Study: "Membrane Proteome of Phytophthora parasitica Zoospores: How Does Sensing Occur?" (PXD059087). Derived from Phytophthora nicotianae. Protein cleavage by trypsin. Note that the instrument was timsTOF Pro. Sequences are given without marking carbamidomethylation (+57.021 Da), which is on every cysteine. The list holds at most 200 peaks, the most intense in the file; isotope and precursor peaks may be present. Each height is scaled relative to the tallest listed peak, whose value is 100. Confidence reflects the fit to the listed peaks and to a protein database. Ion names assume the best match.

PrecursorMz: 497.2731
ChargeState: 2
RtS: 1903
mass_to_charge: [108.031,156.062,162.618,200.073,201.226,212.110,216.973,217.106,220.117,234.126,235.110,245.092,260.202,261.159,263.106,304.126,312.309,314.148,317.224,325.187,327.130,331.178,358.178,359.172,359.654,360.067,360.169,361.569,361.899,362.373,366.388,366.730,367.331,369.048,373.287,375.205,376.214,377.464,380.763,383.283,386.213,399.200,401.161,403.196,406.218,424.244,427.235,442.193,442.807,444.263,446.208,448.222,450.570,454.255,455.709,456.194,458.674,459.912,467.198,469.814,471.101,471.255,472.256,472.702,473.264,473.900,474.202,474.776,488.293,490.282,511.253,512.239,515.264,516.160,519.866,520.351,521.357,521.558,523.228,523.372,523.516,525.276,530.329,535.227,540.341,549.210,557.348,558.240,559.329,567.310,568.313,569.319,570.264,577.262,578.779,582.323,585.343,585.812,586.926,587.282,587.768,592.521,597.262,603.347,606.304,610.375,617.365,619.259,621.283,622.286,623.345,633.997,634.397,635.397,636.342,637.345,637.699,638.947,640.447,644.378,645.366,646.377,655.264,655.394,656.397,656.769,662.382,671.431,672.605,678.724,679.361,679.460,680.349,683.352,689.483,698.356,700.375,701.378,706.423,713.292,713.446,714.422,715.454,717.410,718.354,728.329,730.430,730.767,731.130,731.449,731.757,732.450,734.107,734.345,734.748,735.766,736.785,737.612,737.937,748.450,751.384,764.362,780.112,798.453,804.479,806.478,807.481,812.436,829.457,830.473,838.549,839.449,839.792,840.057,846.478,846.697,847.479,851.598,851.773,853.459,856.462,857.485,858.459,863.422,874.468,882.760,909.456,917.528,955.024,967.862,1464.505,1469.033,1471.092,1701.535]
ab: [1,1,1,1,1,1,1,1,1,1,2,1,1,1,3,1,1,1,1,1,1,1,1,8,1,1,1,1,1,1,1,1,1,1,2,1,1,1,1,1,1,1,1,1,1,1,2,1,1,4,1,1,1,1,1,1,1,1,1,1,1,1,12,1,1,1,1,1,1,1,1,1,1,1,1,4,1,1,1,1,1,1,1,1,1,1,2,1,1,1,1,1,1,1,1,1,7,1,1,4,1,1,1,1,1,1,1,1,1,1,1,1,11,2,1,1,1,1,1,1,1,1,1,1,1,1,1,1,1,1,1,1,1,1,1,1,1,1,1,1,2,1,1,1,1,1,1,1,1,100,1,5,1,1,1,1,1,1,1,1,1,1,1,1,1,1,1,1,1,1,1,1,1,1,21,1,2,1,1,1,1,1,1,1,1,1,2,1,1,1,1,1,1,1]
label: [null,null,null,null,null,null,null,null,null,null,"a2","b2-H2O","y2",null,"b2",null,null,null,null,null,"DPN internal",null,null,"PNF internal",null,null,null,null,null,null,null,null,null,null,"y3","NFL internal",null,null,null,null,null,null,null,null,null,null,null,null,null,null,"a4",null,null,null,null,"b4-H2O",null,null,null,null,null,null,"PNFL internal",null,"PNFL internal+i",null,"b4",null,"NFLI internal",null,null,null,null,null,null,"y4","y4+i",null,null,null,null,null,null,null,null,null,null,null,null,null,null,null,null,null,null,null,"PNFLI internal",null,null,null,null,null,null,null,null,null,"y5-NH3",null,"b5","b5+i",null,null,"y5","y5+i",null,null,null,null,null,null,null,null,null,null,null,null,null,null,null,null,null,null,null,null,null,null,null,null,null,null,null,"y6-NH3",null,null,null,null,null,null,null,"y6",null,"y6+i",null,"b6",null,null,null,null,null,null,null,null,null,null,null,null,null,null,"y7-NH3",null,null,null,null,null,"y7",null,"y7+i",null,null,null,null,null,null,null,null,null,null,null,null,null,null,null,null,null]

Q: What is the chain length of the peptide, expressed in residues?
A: A total of 8 residues.

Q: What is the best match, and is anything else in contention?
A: FDPNFLIK - very strong

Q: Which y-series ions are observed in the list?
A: y2, y3, y4, y5, y6 and y7.

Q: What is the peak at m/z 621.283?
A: It is b5 at m/z 621.283: the first 5 residues (FDPNF), charge 1+.

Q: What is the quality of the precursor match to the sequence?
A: The calculated m/z equals 497.2738; accordingly, the error equals -1.5 ppm.